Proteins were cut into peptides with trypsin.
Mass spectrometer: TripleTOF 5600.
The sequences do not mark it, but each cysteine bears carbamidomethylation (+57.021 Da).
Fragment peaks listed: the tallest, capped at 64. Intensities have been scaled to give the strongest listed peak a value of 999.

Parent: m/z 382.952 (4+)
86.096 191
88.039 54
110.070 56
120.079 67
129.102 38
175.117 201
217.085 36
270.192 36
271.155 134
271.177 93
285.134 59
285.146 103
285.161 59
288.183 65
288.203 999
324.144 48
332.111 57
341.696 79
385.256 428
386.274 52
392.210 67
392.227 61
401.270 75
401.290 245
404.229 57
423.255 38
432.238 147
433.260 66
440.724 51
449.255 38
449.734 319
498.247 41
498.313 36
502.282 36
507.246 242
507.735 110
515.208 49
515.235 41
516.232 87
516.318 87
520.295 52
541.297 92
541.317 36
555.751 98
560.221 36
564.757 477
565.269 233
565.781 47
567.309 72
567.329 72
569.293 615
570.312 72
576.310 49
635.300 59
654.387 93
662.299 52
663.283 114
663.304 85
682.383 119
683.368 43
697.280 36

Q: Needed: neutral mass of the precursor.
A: 1527.779 Da, from (m/z − 1.00728) × 4.

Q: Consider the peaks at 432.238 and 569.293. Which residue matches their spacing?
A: Measured gap 137.055 versus residue mass 137.059: a match to histidine (H).

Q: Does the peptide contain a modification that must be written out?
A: No, nothing to report.

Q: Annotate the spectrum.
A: 175.12: y1, 288.20: y2, 401.29: y3, 516.32: y4, 285.16: b2, 432.24: b3, 569.29: b4, 285.15: b4 2+, 682.38: b5, 341.70: b5 2+, 392.21: b6 2+, 449.73: b7 2+, 507.25: b8 2+, 564.76: b9 2+, 270.19: y2-H2O, 271.18: y2-NH3, 498.31: y4-H2O, 440.72: b7-H2O 2+, 498.25: b8-H2O 2+, 555.75: b9-H2O 2+, 654.39: a5, 285.13: internal FH, 332.11: internal TDD, 86.10: immonium L/I, 88.04: immonium D, 110.07: immonium H, 120.08: immonium F

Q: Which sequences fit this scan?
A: RQFHLTDDDLLR, very strong, 99%

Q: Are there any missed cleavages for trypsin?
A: Total missed: 1 (after R1).